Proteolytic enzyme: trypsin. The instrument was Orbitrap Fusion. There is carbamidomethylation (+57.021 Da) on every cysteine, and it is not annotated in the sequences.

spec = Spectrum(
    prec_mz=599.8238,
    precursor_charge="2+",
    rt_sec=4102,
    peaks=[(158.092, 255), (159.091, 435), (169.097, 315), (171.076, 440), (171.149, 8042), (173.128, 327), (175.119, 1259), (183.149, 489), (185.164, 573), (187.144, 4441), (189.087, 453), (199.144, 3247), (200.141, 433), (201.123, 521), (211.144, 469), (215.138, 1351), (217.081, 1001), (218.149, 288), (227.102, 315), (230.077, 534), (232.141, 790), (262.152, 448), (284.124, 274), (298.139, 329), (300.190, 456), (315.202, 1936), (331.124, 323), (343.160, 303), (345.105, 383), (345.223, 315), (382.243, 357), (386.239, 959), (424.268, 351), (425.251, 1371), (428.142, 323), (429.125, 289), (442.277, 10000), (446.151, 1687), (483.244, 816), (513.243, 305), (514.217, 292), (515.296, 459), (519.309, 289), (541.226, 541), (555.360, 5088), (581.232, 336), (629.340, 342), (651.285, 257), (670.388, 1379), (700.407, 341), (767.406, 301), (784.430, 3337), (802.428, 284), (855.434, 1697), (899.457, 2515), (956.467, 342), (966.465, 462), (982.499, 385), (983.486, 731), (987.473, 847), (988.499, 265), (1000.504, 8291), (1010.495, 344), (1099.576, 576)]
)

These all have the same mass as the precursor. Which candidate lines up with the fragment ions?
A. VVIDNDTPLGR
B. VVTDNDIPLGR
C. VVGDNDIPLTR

B. Matching the b and y ions to the spectrum gives 7 for A, 12 for B and 4 for C.

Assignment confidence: 99%
Interpreted peaks:
  442.277 y4
  1000.504 y9
  171.149 a2
  555.360 y5
  784.430 y7
  199.144 b2
  899.457 y8
  446.151 internal TDND
  670.388 y6
  425.251 y4-NH3
  175.119 y1
  217.081 internal TD
  232.141 y2
  983.486 y9-NH3
  1099.576 y10
  230.077 internal DN
  201.123 internal VT
  183.149 internal IP-CO
  211.144 internal IP
  300.190 b3
  189.087 internal TD-CO
  982.499 y9-H2O
  345.105 internal DND
  424.268 y4-H2O
  173.128 internal VT-CO
  331.124 internal TDN
  345.223 y3
  343.160 internal NDI
  767.406 y7-NH3
  158.092 y1-NH3
Further peaks fit a co-eluting peptide: TIQPEGWAPAK (2+), giving b2 215.138, y2 218.149, y3 315.202, y4 386.239, y6 629.340, y8 855.434